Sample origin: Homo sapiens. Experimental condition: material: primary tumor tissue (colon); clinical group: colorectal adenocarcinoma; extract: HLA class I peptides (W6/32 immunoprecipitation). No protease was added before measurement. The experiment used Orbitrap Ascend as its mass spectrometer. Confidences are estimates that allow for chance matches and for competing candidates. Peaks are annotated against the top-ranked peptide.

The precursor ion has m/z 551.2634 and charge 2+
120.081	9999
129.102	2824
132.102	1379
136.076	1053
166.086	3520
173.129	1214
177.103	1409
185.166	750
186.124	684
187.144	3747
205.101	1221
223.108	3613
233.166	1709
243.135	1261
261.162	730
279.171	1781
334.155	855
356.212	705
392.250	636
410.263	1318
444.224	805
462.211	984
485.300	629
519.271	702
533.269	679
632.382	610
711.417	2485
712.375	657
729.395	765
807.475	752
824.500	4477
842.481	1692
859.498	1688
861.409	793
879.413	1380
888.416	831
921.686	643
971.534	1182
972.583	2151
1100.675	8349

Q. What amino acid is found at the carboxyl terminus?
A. The residue is phenylalanine (F).

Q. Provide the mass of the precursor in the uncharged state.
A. Neutral mass: 1100.512 Da; formula: (m/z − 1.00728) × 2.

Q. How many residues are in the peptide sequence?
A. Residues: 9.

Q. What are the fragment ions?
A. y1 +F at 166.086; y2 +G at 223.108; b2 +GK at 186.124; b4 +FW at 519.271; b7 +QTM at 879.413; b7-H2O at 861.409; internal-FWQ at 462.211; imm(F) at 120.081

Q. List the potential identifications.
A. GKFWQTMGF
Match probability: 99%

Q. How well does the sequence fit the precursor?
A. Error in ppm: +0.8 (calculated m/z 551.2629).

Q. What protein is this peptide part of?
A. tRNA-splicing endonuclease subunit Sen54 (TSEN54, Q7Z6J9), residues 96 to 104.

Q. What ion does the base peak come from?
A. m/z 120.081 is assigned as imm(F), that is, the immonium ion of phenylalanine.

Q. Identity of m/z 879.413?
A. m/z 879.413 = b7; the first 7 residues (GKFWQTM), charge 1+.